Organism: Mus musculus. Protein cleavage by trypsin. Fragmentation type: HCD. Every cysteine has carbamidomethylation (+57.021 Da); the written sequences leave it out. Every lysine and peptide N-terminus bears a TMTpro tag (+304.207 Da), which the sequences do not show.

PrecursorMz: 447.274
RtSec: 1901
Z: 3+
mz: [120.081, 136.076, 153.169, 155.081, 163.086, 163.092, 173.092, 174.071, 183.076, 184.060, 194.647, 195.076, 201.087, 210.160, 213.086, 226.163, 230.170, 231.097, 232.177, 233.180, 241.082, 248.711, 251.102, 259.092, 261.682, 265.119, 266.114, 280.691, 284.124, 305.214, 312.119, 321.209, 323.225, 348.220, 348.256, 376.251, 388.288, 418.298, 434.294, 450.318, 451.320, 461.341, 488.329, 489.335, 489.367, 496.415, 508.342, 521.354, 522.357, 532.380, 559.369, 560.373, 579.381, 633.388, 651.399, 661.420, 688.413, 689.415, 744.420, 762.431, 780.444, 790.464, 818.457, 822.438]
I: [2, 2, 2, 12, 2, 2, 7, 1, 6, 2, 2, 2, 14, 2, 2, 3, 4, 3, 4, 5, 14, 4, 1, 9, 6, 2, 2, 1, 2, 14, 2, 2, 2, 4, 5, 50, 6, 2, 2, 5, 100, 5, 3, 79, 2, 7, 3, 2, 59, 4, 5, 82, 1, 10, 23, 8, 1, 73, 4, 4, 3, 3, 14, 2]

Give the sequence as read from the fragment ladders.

The precursor sits at m/z 447.274 with charge 3+, so the neutral mass is 1338.800 Da.

y fragments, read from the C-terminus, starting with one water and one proton (19.018):
y1 451.320: +432.302 = K(+304.21)
y2 522.357: +71.037 = A
y3 651.399: +129.042 = E
y4 780.444: +129.045 = E
What remains between the final y ion and the whole peptide (MH+)? 559.36 = a gap consistent with R + V, after taking off the terminal +304.21

b ladder, read from the N-terminal end, beginning with a proton (1.007):
b1 376.251: +375.244 = A with the terminal +304.21
b2 489.335: +113.084 = L/I
b3 560.373: +71.038 = A
b4 689.415: +129.042 = E
b5 818.457: +129.042 = E
Taking water and the last b ion from MH+ leaves 503.34 = a gap consistent with A + K(+304.21)

The sequence assigned to this spectrum is ALAEEAK, and its computed mass is 1338.800 Da. The ladders do not distinguish L from I.

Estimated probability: 99%
Interpreted peaks: 451.320 (y1), 560.373 (b3), 489.335 (b2), 689.415 (b4), 522.357 (y2), 376.251 (b1), 651.399 (y3), 305.214 (tag ion), 818.457 (b5), 241.082 (EE-18 internal), 201.087 (AE internal), 633.388 (y3-18), 259.092 (EE internal), 661.420 (a4), 173.092 (AE-28 internal), 261.682 (y2(2+)), 183.076 (AE-18 internal), 348.256 (a1), 461.341 (a2), 762.431 (y4-18), 532.380 (a3), 226.163 (y1(2+)), 780.444 (y4), 790.464 (a5), 231.097 (EE-28 internal), 434.294 (y1-17)